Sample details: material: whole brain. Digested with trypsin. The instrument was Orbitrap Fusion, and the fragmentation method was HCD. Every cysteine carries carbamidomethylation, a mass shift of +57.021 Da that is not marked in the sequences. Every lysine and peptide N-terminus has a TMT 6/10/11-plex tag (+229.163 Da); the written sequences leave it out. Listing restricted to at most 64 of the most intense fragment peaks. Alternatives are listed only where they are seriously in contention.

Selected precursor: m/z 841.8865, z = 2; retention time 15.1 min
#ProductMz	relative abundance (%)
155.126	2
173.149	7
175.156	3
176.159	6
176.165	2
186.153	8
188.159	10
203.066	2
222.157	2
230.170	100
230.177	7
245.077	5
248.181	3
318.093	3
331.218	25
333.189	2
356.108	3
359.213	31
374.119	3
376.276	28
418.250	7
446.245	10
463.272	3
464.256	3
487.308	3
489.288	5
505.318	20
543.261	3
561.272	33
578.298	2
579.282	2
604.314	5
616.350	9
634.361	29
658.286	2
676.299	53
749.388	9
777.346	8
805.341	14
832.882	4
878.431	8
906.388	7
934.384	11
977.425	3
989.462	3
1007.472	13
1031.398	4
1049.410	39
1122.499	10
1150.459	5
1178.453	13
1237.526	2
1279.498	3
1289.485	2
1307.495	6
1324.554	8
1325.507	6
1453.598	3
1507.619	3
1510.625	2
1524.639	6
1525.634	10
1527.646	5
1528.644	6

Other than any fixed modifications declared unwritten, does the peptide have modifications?
No, there is none to report.

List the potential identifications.
ESDDEEDEEK (firm)

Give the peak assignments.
[(230.170, "whole tag"), (676.299, "b4"), (1049.410, "b7"), (561.272, "b3"), (359.213, "b1"), (634.361, "y3"), (376.276, "y1"), (331.218, "a1"), (505.318, "y2"), (805.341, "b5"), (1178.453, "b8"), (1007.472, "y6"), (934.384, "b6"), (446.245, "b2"), (1122.499, "y7"), (616.350, "y3-H2O"), (749.388, "y4"), (777.346, "a5"), (1324.554, "y9"), (878.431, "y5"), (418.250, "a2"), (906.388, "a6"), (1307.495, "b9"), (1150.459, "a8"), (245.077, "internal-DE"), (1031.398, "b7-H2O"), (832.882, "parent-H2O^2"), (487.308, "y2-H2O"), (543.261, "b3-H2O"), (318.093, "internal-SDD"), (374.119, "internal-DEE"), (989.462, "y6-H2O"), (1279.498, "a9"), (356.108, "internal-DEE-H2O"), (1289.485, "b9-H2O"), (1237.526, "y8"), (658.286, "b4-H2O"), (203.066, "internal-SD")]